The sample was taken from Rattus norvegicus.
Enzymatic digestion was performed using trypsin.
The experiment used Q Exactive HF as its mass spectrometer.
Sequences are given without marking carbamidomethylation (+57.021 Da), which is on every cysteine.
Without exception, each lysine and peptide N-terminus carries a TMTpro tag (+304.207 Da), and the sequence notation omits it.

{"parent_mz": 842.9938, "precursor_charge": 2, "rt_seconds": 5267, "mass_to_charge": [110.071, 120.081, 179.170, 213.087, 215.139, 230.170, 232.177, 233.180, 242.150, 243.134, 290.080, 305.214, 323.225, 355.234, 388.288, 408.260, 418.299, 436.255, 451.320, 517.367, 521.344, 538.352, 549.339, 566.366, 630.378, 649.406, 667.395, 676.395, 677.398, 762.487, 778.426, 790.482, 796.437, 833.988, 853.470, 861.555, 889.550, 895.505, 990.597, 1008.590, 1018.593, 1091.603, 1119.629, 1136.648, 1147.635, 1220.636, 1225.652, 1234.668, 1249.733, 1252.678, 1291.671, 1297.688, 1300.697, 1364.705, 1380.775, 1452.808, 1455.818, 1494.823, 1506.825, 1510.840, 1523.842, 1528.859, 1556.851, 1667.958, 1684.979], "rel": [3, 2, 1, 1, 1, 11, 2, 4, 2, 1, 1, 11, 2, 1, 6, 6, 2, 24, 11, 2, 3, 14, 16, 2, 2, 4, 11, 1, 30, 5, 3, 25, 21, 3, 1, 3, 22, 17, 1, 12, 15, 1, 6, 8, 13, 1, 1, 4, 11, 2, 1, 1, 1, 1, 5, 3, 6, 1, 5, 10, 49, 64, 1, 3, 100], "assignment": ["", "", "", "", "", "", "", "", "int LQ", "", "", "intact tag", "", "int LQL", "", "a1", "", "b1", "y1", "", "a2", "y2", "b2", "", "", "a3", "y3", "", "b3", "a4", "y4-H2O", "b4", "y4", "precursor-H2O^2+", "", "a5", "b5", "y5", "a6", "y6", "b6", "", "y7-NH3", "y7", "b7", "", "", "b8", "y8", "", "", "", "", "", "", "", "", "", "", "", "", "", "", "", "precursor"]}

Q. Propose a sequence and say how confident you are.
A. MLQLVEESK - 0.99

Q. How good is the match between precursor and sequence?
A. Calculated m/z 842.9936 implies an error of +0.2 ppm.